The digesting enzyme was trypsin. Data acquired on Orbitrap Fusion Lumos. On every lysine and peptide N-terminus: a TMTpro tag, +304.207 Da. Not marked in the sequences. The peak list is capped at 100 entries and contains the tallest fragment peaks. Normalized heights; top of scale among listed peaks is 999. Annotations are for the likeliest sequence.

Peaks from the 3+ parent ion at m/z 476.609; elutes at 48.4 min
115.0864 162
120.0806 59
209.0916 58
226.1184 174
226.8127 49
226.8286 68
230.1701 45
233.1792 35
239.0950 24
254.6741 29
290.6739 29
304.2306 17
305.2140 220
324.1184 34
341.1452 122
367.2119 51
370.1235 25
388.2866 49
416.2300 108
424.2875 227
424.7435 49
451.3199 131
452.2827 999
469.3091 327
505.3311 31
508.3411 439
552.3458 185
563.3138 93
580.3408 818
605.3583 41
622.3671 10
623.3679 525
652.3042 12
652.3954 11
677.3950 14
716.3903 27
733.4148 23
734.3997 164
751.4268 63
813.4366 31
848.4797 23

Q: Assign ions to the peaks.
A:
* 120.0806 = F immonium
* 226.1184 = QP internal
* 254.6741 = y2++
* 305.2140 = whole tag
* 341.1452 = PQD internal
* 367.2119 = y4-H2O++
* 416.2300 = y5-NH3++
* 424.2875 = a1
* 424.7435 = y5++
* 451.3199 = y1
* 452.2827 = b1
* 508.3411 = y2
* 552.3458 = a2
* 563.3138 = b2-NH3
* 580.3408 = b2
* 605.3583 = y3-H2O
* 623.3679 = y3
* 677.3950 = b3
* 733.4148 = y4-H2O
* 734.3997 = y4-NH3
* 751.4268 = y4
* 848.4797 = y5

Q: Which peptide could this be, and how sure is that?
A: FQPQDGK
Reliability: 99%

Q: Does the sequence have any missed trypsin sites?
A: None were missed.